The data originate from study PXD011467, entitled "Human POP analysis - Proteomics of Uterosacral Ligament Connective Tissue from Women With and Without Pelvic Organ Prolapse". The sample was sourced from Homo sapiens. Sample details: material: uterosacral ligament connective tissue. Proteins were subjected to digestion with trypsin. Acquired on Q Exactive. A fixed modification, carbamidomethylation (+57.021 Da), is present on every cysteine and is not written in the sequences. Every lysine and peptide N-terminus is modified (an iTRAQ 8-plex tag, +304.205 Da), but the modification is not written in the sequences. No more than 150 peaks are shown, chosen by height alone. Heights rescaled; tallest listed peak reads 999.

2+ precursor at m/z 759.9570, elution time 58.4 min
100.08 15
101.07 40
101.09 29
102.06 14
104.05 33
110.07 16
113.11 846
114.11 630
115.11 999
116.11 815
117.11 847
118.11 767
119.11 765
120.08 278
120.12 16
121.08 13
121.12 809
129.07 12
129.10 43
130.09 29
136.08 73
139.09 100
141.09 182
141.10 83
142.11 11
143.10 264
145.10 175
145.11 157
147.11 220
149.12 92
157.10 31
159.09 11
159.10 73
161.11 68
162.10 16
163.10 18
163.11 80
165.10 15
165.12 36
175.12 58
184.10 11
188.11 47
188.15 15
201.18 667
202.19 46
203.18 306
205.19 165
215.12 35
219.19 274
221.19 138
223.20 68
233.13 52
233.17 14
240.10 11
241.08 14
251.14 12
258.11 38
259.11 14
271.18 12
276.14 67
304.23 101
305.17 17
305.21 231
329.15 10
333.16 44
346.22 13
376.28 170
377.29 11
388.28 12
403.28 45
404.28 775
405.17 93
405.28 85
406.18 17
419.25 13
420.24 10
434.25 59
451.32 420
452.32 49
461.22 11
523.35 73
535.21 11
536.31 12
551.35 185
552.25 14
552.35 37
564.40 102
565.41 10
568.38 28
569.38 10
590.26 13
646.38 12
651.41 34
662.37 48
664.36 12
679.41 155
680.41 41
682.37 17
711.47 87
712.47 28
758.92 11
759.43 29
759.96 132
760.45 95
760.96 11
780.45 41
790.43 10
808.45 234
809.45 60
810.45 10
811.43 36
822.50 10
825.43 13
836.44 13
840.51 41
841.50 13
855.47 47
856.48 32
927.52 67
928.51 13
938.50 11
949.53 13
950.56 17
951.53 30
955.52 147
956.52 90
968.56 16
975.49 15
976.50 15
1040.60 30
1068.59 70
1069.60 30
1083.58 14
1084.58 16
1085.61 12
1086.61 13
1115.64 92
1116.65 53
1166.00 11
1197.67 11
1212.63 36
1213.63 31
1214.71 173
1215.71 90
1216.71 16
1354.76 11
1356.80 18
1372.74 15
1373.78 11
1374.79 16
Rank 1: VFQEFIK
Match probability: 99%
Formula: C59[13C]14H115N15[15N]2O17; Error: -4.8 ppm; Matched intensity: 65%; Bonds covered: 6 of 6; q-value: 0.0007; Measured neutral mass: 1517.899 Da; Order not shown by the fragments: none
Assignments:
* 101.07 = immonium Q
* 102.06 = immonium E
* 113.11 = reporter ion
* 114.11 = reporter ion
* 115.11 = reporter ion
* 116.11 = reporter ion
* 117.11 = reporter ion
* 118.11 = reporter ion
* 119.11 = reporter ion
* 120.12 = reporter ion
* 121.12 = reporter ion
* 305.21 = tag ion
* 376.28 = a1
* 377.29 = a1 iso1
* 404.28 = b1
* 405.17 = internal-FQE
* 405.28 = b1 iso1
* 406.18 = internal-FQE iso1
* 451.32 = y1
* 452.32 = y1 iso1
* 523.35 = a2
* 551.35 = b2
* 552.35 = b2 iso1
* 564.40 = y2
* 651.41 = a3
* 679.41 = b3
* 680.41 = b3 iso1
* 711.47 = y3
* 712.47 = y3 iso1
* 759.96 = precursor²⁺
* 760.45 = precursor²⁺ iso1
* 760.96 = precursor²⁺ iso2
* 780.45 = a4
* 808.45 = b4
* 809.45 = b4 iso1
* 810.45 = b4 iso2
* 822.50 = y4-H2O
* 840.51 = y4
* 927.52 = a5
* 950.56 = y5-H2O
* 951.53 = y5-NH3
* 955.52 = b5
* 956.52 = b5 iso1
* 968.56 = y5
* 1040.60 = a6
* 1068.59 = b6
* 1069.60 = b6 iso1
* 1115.64 = y6
* 1116.65 = y6 iso1
Likely co-fragmented peptide: EIDYIQYLR/2 at m/z 758.92, with y1 175.12, b3 662.37, b4 825.43, y6 855.47, y8 1083.58